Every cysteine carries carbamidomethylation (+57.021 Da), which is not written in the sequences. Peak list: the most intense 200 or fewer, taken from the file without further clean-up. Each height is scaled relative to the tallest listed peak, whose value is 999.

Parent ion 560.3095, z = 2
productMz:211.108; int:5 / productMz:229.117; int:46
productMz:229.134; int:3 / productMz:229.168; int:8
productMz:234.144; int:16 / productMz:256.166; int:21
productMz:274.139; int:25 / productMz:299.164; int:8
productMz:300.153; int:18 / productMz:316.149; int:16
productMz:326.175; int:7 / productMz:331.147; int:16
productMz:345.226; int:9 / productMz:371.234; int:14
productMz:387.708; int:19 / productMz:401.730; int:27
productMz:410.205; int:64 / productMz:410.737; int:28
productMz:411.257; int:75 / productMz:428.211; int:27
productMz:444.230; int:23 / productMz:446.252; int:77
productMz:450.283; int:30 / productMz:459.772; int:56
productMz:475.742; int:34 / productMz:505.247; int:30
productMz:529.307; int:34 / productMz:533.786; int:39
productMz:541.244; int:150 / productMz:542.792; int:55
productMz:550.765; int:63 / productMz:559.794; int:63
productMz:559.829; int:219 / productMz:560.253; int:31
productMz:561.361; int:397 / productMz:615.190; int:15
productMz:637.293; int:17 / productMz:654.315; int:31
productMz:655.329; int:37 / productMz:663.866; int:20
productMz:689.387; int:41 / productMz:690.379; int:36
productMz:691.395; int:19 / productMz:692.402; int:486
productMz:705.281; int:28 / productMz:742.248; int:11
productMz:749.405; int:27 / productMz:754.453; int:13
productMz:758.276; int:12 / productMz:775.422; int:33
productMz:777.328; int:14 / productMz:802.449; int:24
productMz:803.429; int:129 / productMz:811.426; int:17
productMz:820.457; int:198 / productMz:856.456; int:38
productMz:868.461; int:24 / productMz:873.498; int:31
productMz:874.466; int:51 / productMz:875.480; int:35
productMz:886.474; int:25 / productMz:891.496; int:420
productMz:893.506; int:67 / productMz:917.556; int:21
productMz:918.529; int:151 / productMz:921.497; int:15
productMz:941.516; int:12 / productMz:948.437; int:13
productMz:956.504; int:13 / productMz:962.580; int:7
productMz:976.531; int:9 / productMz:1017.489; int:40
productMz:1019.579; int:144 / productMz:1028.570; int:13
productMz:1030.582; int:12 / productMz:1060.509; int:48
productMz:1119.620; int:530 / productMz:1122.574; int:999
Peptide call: EVAQMLK[hydroxyisobutyryl]SK, probability 85%
Modifications: hydroxyisobutyrylation on K7
Error: +3.5 ppm
Bonds covered: 4 of 8
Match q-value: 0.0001
From protein: Tensin-1 (Tns1, E9Q0S6)
Position in protein: 213-221
Organism: Mus musculus
Observed mass: 1118.604 Da
Matched peaks: 692.402 y(5)+ | 891.496 y(7)+ | 820.457 y(6)+ | 541.244 b(5)-H2O+ | 803.429 y(6)-NH3+ | 446.252 y(7)++ | 410.205 b(4)-H2O+ | 874.466 y(7)-NH3+ | 229.117 b(2)+ | 654.315 b(6)-H2O+ | 873.498 y(7)-H2O+ | 410.737 y(6)++ | 428.211 b(4)+ | 401.730 y(6)-H2O++ | 886.474 b(7)+ | 868.461 b(7)-H2O+ | 802.449 y(6)-H2O+ | 444.230 int AQML | 300.153 b(3)+ | 234.144 y(2)+ | 211.108 b(2)-H2O+

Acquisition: This sample is of Mus musculus origin. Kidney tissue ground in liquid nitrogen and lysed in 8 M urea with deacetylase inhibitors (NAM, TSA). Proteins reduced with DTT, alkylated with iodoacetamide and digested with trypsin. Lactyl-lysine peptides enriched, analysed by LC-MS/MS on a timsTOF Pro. Recorded for this sample: material: kidney. Peptides were produced with trypsin as the protease. The mass spectrometer was timsTOF Pro. Where isotope peaks gave a fragment's charge, it was converted to its singly charged m/z.